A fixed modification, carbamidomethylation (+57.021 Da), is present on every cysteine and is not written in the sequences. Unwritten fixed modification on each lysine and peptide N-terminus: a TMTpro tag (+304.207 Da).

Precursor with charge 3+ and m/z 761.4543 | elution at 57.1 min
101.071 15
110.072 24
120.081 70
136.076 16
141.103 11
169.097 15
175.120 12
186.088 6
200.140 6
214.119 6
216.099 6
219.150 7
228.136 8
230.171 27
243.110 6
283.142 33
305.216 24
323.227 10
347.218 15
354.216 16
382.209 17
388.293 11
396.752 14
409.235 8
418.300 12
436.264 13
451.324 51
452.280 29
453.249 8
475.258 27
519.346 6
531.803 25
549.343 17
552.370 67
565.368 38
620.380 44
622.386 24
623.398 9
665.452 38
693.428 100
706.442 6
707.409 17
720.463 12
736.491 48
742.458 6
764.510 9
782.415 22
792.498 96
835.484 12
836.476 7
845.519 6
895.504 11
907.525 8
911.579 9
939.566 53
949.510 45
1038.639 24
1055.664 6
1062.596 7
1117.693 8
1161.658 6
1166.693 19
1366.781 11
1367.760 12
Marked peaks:
- y1 +K, 451.324
- y2 +N, 565.368
- y3 +G, 622.386
- y4 +C, 782.415
- y5 +L, 895.504
- b2 +ML, 549.343
- b3 +A, 620.380
- b4 +S, 707.409
- b6 +QN, 949.510
- b7 +I, 1062.596
- b8 +V, 1161.658
- imm Q, 101.071
- tag ion, 305.216
Peptide candidates:
- MLASQNIVLILCGNK 90%
Precursor mass error: +11.5 ppm | Share of listed intensity explained: 24% | Protein: Ras-related protein Rab-4A (Rab4a, P56371) | Order not fixed by the main ion series: M1-L2, Q5-N6

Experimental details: This sample is of Mus musculus origin. Recorded for this sample: material: medial prefrontal cortex. The protease used was trypsin. The peptides were measured on Orbitrap Fusion Lumos.